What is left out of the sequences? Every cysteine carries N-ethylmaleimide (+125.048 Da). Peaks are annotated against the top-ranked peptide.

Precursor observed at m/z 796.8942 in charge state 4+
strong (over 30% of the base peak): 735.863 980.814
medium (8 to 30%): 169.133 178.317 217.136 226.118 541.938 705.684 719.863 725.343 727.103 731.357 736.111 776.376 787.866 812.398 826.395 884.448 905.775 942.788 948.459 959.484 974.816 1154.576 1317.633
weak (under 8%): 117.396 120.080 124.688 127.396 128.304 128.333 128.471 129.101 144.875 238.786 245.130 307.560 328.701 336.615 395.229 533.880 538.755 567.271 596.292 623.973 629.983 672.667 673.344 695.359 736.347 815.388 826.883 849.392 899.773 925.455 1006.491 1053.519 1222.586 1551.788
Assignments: {"F immonium": 120.080, "y1-H2O": 129.101, "a2": 217.136, "b2": 245.130, "y3": 395.229, "y5": 567.271, "y7": 725.343, "y27 4+": 735.863, "y27 4+ 13C": 736.111, "y14 2+": 776.376, "y22 3+": 815.388, "y8": 826.395, "y15 2+": 826.883, "y25 3+": 905.775, "y9": 925.455, "y26 3+": 948.459, "y27 3+": 980.814, "y18 2+": 1006.491, "y10": 1053.519, "y11": 1154.576, "y22 2+": 1222.586, "y12": 1317.633}
Match: LMPQGTIHSAHM(ox)LVTPHYTQVTGTGDFTK
Confidence in the match: 0.99
PTMs: oxidation on M12
Chemical formula: C140H218N38O43S2
Mass error: -0.1 ppm
Neutral mass: 3183.548 Da

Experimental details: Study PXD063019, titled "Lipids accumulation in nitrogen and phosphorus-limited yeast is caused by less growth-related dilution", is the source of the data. Species in the dataset: Yarrowia lipolytica and Rhodotorula toruloides. Conditions of this sample: strain: IFO0880; material: cells; method: label-free data-dependent acquisition, Orbitrap Fusion Lumos. The proteins were cleaved with trypsin. The peptide ions were fragmented by HCD.